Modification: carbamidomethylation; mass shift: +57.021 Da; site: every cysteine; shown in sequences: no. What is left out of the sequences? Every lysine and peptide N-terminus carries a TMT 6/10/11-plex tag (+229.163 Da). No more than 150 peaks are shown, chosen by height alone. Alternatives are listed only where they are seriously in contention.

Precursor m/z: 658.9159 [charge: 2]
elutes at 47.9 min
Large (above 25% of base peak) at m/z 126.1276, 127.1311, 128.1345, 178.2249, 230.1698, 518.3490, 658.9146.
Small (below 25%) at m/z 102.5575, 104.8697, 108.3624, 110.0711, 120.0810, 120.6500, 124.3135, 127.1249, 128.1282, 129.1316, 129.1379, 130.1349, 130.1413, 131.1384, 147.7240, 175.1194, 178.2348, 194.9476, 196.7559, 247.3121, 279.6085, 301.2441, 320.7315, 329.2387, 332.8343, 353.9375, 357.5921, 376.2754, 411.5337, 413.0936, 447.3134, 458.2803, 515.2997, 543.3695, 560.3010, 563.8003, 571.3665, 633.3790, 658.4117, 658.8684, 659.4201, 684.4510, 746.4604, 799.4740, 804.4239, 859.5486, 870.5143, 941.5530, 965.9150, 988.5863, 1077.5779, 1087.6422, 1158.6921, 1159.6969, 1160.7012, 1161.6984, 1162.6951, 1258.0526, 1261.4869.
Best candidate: VELLDAAK
Confidence: very high, 99%
Competing matches: none
PTMs: only the fixed ones
Formula: C54[13C]8H107N11[15N]2O17
Precursor error: +4.2 ppm
Intensity explained: 70%
Backbone bonds with an ion: 7 of 7
Source protein: N-acylglucosamine 2-epimerase (Renbp, P51607)
Precursor neutral mass: 1315.817 Da
Order not shown by the fragments: none
Interpreted peaks: tag reporter = 126.1276 | tag reporter = 127.1249 | tag reporter = 127.1311 | tag reporter = 128.1282 | tag reporter = 128.1345 | tag reporter = 129.1316 | tag reporter = 129.1379 | tag reporter = 130.1349 | tag reporter = 130.1413 | tag reporter = 131.1384 | tag ion = 230.1698 | a(1) = 301.2441 | b(1) = 329.2387 | y(1) = 376.2754 | y(2) = 447.3134 | b(2) = 458.2803 | y(3) = 518.3490 | a(3) = 543.3695 | b(3) = 571.3665 | y(4) = 633.3790 | p++ = 658.9146 | p++ isotope = 659.4201 | b(4) = 684.4510 | y(5) = 746.4604 | b(5) = 799.4740 | y(6) = 859.5486 | b(6) = 870.5143 | b(7) = 941.5530 | y(7) = 988.5863

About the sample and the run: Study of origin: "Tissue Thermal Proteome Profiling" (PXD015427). The specimen is from Rattus norvegicus. Digest: trypsin. Fragmentation was carried out by HCD, with Q Exactive as the instrument.